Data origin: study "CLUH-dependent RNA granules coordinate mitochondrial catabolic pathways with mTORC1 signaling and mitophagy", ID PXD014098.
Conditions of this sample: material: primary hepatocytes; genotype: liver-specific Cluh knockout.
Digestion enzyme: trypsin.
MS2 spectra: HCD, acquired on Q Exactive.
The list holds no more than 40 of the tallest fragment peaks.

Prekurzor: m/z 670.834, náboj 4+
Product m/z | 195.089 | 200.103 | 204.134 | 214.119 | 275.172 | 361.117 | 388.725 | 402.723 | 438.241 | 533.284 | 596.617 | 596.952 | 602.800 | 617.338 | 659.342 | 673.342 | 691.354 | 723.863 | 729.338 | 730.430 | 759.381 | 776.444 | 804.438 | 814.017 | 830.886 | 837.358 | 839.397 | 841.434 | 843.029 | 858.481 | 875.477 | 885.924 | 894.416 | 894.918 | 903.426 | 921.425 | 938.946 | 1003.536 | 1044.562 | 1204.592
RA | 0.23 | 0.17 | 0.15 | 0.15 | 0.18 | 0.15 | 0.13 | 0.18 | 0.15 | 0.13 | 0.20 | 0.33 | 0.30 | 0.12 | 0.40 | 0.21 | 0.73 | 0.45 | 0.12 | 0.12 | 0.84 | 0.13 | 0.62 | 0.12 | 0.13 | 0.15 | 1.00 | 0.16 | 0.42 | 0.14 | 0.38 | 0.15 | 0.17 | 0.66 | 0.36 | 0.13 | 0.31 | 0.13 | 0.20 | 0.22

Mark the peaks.
y2 (204.134), y3 (275.172), y6 (617.338), y8 (858.481), y9 (1044.562), y10 (1204.592), y10^2+ (602.800), y11^2+ (659.342), y12^2+ (723.863), y13^2+ (759.381), y14^2+ (839.397), y15^2+ (903.426), y16^2+ (938.946), b2 (195.089), b6 (533.284), b8 (691.354), b9 (804.438), b9^2+ (402.723), b10 (875.477), b10^2+ (438.241), b11 (1003.536), y14-NH3^2+ (830.886), y15-H2O^2+ (894.416), y15-NH3^2+ (894.918), b8-H2O (673.342), a9 (776.444), int. AQ (200.103), int. C[+57.0215]AE (361.117)

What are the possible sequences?
  GHPLGATGLAQC[+57.0215]AELC[+57.0215]WQLRGEAGK (confident, 99%)

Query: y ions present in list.
y2, y3, y6, y8, y9, y10, y11, y12, y13, y14, y15 and y16.